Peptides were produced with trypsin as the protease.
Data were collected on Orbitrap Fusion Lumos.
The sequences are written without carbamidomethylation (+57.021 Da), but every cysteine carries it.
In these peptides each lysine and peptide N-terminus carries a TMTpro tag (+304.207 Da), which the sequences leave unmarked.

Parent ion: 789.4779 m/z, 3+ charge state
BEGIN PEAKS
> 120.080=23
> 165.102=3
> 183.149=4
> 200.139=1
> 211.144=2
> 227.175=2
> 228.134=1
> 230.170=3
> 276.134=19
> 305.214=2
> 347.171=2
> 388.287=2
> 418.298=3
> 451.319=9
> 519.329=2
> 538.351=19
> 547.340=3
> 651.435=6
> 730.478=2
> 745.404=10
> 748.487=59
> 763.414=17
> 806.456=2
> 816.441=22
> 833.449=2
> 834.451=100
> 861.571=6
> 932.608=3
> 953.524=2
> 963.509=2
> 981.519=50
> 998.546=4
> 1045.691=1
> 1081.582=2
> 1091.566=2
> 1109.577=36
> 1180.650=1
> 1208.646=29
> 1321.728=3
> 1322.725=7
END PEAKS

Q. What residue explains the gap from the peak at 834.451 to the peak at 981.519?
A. Spacing 147.068 -> phenylalanine (F), residue mass 147.068.

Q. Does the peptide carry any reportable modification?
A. No, none to report.

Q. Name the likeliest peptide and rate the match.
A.
  LEDTAFQVLLALPLSK (prob. 99%)

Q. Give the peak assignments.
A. y1 +K at 451.319, y2 +S at 538.351, y3 +L at 651.435, y4 +P at 748.487, y5 +L at 861.571, y6 +A at 932.608, y7 +L at 1045.691, b1 +L at 418.298, b2 +E at 547.340, b4 +DT at 763.414, b5 +A at 834.451, b6 +F at 981.519, b7 +Q at 1109.577, b8 +V at 1208.646, b9 +L at 1321.728, y4-H2O at 730.478, b4-H2O at 745.404, b5-H2O at 816.441, b6-H2O at 963.509, b7-H2O at 1091.566, a5 at 806.456, a6 at 953.524, a7 at 1081.582, a8 at 1180.650, int. LP-CO at 183.149, int. QV-CO at 200.139, int. LP at 211.144, int. LL at 227.175, int. QV at 228.134, int. FQ at 276.134, int. AFQ at 347.171, imm(F) at 120.080, tag ion at 305.214

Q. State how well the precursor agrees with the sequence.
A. The mass error is 0.0 ppm, as the calculated m/z is 789.4779.

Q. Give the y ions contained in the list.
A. y1, y2, y3, y4, y5, y6 and y7.

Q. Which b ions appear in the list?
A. b1, b2, b4, b5, b6, b7, b8 and b9.

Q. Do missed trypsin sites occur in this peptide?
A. No missed cleavages.